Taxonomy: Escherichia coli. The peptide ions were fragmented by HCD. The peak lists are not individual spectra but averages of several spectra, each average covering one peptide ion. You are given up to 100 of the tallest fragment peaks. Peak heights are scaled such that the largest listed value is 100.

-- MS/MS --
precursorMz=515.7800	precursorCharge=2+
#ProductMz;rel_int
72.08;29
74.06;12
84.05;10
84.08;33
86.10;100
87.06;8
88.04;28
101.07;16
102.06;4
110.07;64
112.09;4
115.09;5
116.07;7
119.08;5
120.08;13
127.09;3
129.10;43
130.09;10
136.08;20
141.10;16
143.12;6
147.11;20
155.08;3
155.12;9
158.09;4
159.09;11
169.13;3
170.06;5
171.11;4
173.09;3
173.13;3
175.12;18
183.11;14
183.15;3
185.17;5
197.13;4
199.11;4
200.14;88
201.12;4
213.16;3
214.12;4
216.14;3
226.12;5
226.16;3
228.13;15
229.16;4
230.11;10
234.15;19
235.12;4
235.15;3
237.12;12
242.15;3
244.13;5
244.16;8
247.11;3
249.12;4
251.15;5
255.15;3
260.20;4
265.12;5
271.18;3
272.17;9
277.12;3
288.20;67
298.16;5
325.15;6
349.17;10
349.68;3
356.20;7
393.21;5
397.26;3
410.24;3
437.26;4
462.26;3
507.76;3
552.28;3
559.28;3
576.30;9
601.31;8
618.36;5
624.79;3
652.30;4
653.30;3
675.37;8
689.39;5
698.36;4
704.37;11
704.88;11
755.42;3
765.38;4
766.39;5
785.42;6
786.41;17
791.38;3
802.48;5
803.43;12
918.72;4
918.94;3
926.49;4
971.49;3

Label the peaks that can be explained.
immonium L/I 86.10 | a2 200.14 | y1-H2O 129.10 | immonium K-NH3 84.08 | immonium V 72.08 | immonium D 88.04 | y1 147.11 | y2 234.15 | y7-NH3 786.41 | immonium Q 101.07 | b2 228.13 | y7 803.43 | y1-NH3 130.09 | immonium Q-NH3 84.05 | y3 349.17 | y5 576.30 | y6 675.37 | a1 87.06 | b3 356.20 | y7-H2O 785.42 | y7-H2O++ 393.21 | b4-H2O 437.26 | y2-H2O 216.14 | b5-NH3 552.28 | y2 13C 235.15 | y4 462.26 | y5-NH3 559.28

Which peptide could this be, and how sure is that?
NIQVNIDSK
Reliability: secure, 99%
Could also be: none

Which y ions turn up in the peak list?
y1, y2, y3, y4, y5, y6 and y7.

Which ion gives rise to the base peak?
The peak at m/z 86.10 comes from immonium L/I, that is, the immonium ion of leucine or isoleucine.

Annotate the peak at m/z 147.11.
mz=147.11; ion=y1; description=the last residue (K), charge 1+